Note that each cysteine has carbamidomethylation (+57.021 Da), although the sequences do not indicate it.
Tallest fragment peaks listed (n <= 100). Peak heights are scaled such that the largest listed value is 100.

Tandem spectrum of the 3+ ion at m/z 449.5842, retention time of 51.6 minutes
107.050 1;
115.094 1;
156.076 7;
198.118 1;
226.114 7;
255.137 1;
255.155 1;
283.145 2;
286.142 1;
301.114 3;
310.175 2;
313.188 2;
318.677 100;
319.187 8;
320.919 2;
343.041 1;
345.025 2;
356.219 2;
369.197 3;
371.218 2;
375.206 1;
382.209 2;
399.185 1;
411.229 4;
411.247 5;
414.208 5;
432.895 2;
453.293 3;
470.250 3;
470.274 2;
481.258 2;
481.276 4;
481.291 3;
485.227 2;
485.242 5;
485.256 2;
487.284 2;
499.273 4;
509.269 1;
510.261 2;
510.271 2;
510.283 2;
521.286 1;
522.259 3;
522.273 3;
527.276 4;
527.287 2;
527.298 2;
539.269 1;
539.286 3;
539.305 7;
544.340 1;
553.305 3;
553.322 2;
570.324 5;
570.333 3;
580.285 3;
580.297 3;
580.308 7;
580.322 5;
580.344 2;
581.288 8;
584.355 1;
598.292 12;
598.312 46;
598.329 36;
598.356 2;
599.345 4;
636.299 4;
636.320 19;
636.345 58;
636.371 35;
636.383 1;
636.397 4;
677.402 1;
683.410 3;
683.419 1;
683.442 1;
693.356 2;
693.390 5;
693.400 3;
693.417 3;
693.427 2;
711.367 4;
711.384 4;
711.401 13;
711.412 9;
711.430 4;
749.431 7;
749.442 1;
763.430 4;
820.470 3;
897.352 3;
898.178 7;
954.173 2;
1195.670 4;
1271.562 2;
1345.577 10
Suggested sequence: QGDIIALPQGVVH - confident
Calculated mass: 1345.7354 Da
Precursor mass error: -3.4 ppm
Intensity explained: 48%
Cleavage: one end was not made by the enzyme
Peak annotations:
  318.677 y6(2+)
  636.345 y6
  598.312 b6
  711.401 b7
  581.288 b6-NH3
  156.076 y1
  580.308 b6-H2O
  749.431 y7
  570.324 a6
  693.390 b7-H2O
  481.276 internal-PQGVV
  411.229 y4
  301.114 b3
  539.286 y5
  820.470 y8
  683.410 a7
  522.273 y5-NH3
  527.287 b5
  510.261 b5-NH3
  382.209 internal-PQGV
  509.269 b5-H2O

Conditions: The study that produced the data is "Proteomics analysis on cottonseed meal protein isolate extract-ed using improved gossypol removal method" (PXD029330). Material from Gossypium hirsutum was analysed. Enzyme: trypsin. The instrument used was TripleTOF 6600.